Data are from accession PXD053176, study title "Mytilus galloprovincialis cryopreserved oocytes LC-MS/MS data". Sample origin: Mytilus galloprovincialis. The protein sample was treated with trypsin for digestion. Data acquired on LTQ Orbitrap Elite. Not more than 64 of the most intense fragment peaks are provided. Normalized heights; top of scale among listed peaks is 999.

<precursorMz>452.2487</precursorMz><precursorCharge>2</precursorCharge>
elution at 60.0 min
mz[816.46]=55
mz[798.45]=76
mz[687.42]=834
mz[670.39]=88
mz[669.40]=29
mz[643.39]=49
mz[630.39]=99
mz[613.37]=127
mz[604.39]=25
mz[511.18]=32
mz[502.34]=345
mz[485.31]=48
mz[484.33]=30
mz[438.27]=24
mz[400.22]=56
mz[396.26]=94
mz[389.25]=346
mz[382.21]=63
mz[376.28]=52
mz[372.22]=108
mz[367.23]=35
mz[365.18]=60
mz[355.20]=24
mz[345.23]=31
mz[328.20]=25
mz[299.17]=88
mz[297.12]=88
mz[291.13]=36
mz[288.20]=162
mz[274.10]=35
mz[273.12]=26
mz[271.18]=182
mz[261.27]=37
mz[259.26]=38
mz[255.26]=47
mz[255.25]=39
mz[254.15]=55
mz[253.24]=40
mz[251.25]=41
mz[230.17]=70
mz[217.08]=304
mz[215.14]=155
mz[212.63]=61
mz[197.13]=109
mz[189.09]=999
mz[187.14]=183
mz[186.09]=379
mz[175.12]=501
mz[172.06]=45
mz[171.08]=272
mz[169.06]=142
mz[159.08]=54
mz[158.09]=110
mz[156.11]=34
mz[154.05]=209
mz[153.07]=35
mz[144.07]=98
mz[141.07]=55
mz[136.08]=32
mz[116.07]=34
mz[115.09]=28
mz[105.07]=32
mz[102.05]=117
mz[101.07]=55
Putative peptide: SEGQLTLR
Assignment confidence: 0.99
Lower-ranked matches: none
Mods: none; Molecular formula: C37H66N12O14; Monoisotopic mass: 902.4821 Da; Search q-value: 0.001; Precursor neutral mass: 902.483 Da; Stretches of unproven order: none
What each peak is:
m/z 189.09: a2
m/z 687.42: y6
m/z 175.12: y1
m/z 186.09: internal GQ
m/z 389.25: y3
m/z 502.34: y4
m/z 217.08: b2
m/z 187.14: internal LT-CO
m/z 271.18: y2-NH3
m/z 288.20: y2
m/z 215.14: internal LT
m/z 613.37: y5-NH3
m/z 102.05: immonium E
m/z 158.09: y1-NH3
m/z 197.13: internal LT-H2O
m/z 372.22: y3-NH3
m/z 630.39: y5
m/z 299.17: internal GQL
m/z 670.39: y6-NH3
m/z 798.45: y7-H2O
m/z 400.22: y7-NH3^2
m/z 816.46: y7
m/z 101.07: immonium Q
m/z 485.31: y4-NH3
m/z 274.10: b3
m/z 484.33: y4-H2O
m/z 669.40: y6-H2O